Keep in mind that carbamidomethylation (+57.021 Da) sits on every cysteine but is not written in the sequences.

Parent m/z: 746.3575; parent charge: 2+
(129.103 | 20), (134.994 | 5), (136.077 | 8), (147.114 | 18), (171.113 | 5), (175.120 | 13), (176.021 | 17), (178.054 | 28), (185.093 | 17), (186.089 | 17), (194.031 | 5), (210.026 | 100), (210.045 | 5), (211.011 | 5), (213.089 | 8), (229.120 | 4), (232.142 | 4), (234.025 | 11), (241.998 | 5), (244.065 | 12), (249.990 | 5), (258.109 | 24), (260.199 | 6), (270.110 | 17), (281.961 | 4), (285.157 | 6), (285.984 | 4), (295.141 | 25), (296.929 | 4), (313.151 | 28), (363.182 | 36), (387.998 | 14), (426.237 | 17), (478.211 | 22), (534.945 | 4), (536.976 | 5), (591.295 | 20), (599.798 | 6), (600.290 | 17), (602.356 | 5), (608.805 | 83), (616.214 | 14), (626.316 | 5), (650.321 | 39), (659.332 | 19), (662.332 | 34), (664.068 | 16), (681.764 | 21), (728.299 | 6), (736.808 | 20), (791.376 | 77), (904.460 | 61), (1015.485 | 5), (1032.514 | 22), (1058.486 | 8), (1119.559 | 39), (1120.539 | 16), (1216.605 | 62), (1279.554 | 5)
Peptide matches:
- SSTPSQIEAIDMGR (99%)
PTMs: none
Molecular formula: C60H102N18O24S
Mass error: -2.1 ppm
Intensity explained: 60%
Bonds covered: 12 of 13
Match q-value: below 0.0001
Precursor neutral mass: 1490.700 Da
Fragment matches:
175.120,y1
185.093,int. PS
229.120,int. ID
232.142,y2
258.109,b3-H2O
295.141,int. PSQ-H2O
313.151,int. PSQ
363.182,y3
426.237,int. PSQI
478.211,y4
591.295,y5
599.798,y11-H2O^2
600.290,y11-NH3^2
608.805,y11^2
626.316,int. PSQIEA
650.321,y12-H2O^2
659.332,y12^2
662.332,y6
791.376,y7
904.460,y8
1015.485,y9-NH3
1032.514,y9
1119.559,y10
1216.605,y11

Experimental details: Protease used: trypsin. These spectra were measured on Q Exactive.